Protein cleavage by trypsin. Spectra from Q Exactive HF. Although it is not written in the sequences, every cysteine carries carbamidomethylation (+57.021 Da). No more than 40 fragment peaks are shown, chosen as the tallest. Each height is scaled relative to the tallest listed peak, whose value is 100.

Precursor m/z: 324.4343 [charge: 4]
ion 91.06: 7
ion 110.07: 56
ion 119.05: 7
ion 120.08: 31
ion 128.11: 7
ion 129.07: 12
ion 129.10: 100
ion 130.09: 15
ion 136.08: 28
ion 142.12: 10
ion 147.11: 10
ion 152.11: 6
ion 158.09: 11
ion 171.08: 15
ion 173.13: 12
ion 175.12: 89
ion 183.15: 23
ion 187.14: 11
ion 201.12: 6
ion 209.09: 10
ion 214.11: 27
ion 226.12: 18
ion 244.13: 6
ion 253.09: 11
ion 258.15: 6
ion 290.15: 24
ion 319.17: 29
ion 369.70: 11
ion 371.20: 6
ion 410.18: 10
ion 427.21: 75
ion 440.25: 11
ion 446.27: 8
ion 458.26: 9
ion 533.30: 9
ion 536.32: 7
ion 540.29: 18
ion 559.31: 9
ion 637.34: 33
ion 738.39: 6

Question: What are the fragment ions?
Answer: imm. H at 110.07, y1-NH3+ at 158.09, a2+ at 173.13, y1+ at 175.12, b2+ at 201.12, y3++ at 214.11, int DK at 244.13, int HD at 253.09, y2+ at 290.15, y5++ at 319.17, y6++ at 369.70, y3-NH3+ at 410.18, y3+ at 427.21, int TDKL at 458.26, y4+ at 540.29, y5+ at 637.34, y6+ at 738.39

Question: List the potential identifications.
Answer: VTDKLTPIHDR (0.99)

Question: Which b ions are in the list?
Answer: b2.

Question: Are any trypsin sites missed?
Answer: 1 in total, after K4.

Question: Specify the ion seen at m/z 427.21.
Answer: m/z 427.21 is identified as y3+, representing the last 3 residues (HDR), charge 1+.

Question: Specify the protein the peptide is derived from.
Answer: Proteasome subunit beta type-6 (PSMB6, P28072), residues 64 to 74.